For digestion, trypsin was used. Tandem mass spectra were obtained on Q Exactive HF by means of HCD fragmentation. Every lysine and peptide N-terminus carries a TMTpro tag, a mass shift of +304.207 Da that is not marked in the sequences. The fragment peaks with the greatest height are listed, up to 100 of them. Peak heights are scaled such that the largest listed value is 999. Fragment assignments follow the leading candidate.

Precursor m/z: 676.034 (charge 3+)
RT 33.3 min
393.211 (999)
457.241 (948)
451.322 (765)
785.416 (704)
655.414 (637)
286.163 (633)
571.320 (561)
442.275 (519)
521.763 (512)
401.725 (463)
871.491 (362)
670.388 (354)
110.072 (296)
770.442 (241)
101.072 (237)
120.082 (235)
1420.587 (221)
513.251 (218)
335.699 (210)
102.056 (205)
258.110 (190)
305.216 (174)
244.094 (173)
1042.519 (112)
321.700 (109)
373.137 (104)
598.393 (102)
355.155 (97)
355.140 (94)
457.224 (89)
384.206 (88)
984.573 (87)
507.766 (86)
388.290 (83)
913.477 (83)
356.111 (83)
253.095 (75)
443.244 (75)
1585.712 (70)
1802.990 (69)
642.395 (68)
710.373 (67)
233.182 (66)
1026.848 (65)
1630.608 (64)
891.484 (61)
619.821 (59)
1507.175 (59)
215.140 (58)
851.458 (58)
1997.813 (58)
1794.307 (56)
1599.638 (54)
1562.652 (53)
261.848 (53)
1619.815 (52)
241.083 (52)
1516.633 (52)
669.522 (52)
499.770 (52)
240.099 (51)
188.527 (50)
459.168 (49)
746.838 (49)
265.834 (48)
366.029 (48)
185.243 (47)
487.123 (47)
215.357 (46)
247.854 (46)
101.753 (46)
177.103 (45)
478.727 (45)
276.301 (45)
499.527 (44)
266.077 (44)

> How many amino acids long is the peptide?
The peptide is 12 residues long.

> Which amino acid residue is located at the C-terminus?
Residue: lysine (K).

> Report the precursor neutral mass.
That works out to 2025.080 Da: (m/z − 1.00728) × 3.

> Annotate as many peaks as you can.
101.072 imm(Q)
102.056 imm(E)
110.072 imm(H)
120.082 imm(F)
215.140 LT internal
240.099 QE-H2O internal
244.094 DQ internal
258.110 QE internal
286.163 b2++
305.216 tag ion
335.699 b3++
373.137 DQE internal
384.206 b4-H2O++
393.211 b4++
442.275 b1+
451.322 y1+
457.241 b5++
513.251 b6-NH3++
521.763 b6++
571.320 b2+
598.393 y2+
619.821 b8-H2O++
642.395 a3+
655.414 y3+
670.388 b3+
770.442 y4+
785.416 b4+
871.491 y5+
913.477 b5+
984.573 y6+
1042.519 b6+

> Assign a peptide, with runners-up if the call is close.
HEVDQELTDGFK
Confidence: 99%
Other possibilities: nothing close

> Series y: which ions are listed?
y1, y2, y3, y4, y5 and y6.

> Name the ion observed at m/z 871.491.
Assignment for m/z 871.491: y5+, i.e. the last 5 residues (TDGFK), charge 1+.

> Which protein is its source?
Torsin-1A-interacting protein 1 (Tor1aip1, Q921T2), residues 471 to 482.

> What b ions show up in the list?
b1, b2, b3, b4, b5 and b6.